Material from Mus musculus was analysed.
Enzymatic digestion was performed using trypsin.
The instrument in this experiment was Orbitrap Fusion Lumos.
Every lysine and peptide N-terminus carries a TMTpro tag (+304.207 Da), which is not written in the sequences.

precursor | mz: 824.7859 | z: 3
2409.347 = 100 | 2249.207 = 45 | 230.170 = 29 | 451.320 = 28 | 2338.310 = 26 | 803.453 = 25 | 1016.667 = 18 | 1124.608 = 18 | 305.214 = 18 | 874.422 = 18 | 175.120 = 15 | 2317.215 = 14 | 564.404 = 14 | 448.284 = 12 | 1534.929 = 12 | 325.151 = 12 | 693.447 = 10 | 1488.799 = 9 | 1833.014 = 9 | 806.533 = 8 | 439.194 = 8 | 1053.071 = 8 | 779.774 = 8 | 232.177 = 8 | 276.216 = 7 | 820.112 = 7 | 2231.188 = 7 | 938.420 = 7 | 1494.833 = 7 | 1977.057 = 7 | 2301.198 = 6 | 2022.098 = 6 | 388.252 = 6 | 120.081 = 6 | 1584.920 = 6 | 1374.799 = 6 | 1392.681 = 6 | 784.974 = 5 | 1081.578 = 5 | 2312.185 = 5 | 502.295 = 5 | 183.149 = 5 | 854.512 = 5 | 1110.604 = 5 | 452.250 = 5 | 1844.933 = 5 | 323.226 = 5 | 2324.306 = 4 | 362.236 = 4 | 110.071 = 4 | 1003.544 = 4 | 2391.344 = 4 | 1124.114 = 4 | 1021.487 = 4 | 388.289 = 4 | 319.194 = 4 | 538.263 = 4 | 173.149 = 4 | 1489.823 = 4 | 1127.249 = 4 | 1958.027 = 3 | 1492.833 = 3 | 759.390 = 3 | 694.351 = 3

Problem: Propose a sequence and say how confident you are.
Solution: M[Oxidation]NQEDFQSRPILELK, confident, 99%

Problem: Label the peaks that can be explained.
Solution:
- 451.320: y1+
- 564.404: y2+
- 693.447: y3+
- 806.533: y4+
- 1016.667: y6+
- 1534.929: y10+
- 452.250: b1+
- 694.351: b3+
- 938.420: b5+
- 502.295: b2-CH4SO+
- 759.390: b4-CH4SO+
- 874.422: b5-CH4SO+
- 1021.487: b6-CH4SO+
- 1392.681: b9-CH4SO+
- 1958.027: b14-CH4SO+
- 803.453: prec-CH4SO+++
- 120.081: imm(F)
- 305.214: intact tag

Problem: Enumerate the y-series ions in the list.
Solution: y1, y2, y3, y4, y6 and y10.

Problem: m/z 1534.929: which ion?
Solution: The signal at m/z 1534.929 corresponds to y10+, namely the last 10 residues (FQSRPILELK), charge 1+.

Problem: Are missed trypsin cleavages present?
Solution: Missed sites: 0.

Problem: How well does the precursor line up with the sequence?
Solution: The expected m/z is 824.7853, making the error +0.8 ppm.